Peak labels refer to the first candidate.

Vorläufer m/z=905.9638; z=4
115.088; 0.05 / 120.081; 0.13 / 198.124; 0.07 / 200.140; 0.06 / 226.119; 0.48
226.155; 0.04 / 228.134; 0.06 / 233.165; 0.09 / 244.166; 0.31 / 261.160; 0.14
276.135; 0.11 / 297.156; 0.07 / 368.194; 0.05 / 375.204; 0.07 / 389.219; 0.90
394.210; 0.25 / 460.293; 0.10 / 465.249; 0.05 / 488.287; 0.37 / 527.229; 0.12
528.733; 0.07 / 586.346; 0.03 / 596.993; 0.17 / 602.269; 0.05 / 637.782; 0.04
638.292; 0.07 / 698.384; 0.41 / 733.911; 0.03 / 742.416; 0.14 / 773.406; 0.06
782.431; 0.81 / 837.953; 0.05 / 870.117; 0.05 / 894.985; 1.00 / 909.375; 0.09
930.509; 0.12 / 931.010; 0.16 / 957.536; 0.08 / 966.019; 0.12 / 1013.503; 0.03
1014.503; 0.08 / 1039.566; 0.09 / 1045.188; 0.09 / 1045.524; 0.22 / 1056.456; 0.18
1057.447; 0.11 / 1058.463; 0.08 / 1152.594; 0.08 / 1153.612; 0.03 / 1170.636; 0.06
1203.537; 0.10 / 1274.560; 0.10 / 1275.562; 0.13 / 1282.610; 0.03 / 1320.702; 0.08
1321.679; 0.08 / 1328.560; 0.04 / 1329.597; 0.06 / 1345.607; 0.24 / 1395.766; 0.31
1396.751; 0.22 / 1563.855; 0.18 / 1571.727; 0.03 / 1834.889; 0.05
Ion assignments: 244.166 -> y2, 742.416 -> y7, 957.536 -> y9, 1170.636 -> y12, 1395.766 -> y15, 698.384 -> y15^2, 733.911 -> y16^2, 1563.855 -> y17, 782.431 -> y17^2, 894.985 -> y19^2, 596.993 -> y19^3, 930.509 -> y20^2, 966.019 -> y21^2, 1039.566 -> y22^2, 1045.188 -> y32^3, 261.160 -> b2, 389.219 -> b3, 488.287 -> b4, 1014.503 -> b9, 1282.610 -> b12, 226.155 -> y2-H2O, 1153.612 -> y12-NH3, 837.953 -> y18-NH3^2, 233.165 -> a2, 460.293 -> a4, 198.124 -> PQ-CO internal, 200.140 -> QV-CO internal, 226.119 -> PQ internal, 228.134 -> QV internal, 276.135 -> FQ internal, 297.156 -> APQ internal, 368.194 -> AAPQ internal, 375.204 -> FQV internal, 394.210 -> APQP internal, 465.249 -> PAPGAA internal, 527.229 -> PPGQM[+15.9949] internal, 120.081 -> F immonium, 931.010 -> y20^2 iso1, 1045.524 -> y32^3 iso1
First choice: IFQVPPGQM[+15.9949]PNGNFFAAPQPAPGAAAASKPNSTVPK
P(correct): 90%
Elemental formula: C164H250N44O47S
Error: +0.4 ppm
Backbone bonds with an ion: 16 of 35
Source protein: DnaJ homolog subfamily C member 14 (DNAJC14, Q6Y2X3)
Protein's organism: Homo sapiens
Residues the ladder does not order: I1-F2, P5-M9, P10-G12, N13-F14, P18-Q19, P22-A24, S28-K29, P30-V34, P35-K36

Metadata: In terms of species, the sample is from Homo sapiens. Proteins were cut into peptides with trypsin. These are HCD spectra.